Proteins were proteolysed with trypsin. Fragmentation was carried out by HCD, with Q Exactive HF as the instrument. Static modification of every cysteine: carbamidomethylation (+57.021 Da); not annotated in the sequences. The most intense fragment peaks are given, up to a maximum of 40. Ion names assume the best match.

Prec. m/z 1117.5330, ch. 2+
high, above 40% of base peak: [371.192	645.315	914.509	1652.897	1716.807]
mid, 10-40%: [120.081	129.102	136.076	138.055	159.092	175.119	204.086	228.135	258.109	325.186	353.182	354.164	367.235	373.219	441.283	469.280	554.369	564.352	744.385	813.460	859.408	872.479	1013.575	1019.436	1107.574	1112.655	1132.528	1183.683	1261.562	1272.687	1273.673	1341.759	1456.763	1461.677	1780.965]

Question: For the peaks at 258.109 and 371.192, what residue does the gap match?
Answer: The spacing of 113.083 matches leucine or isoleucine (L/I), whose residue mass is 113.084.

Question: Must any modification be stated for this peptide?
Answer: None to report.

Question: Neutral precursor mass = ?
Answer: 2233.051 Da = 2 × (m/z − 1.00728).

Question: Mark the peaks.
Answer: 175.119 is y(1) | 645.315 is y(5) | 744.385 is y(6) | 859.408 is y(7) | 1019.436 is y(8) | 1132.528 is y(9) | 1261.562 is y(10) | 1461.677 is y(12) | 1716.807 is y(15) | 258.109 is b(2) | 371.192 is b(3) | 353.182 is b(3)-H2O | 354.164 is b(3)-NH3 | 120.081 is F immonium

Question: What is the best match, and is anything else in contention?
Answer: QELFPSASLELCDVPCNVR
Certainty: near certain
Runners-up: nothing close

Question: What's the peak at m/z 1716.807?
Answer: Identity of m/z 1716.807: y(15) - the last 15 residues (PSASLELCDVPCNVR), charge 1+.

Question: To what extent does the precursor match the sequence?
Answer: The error is +0.3 ppm relative to the theoretical m/z of 1117.5326.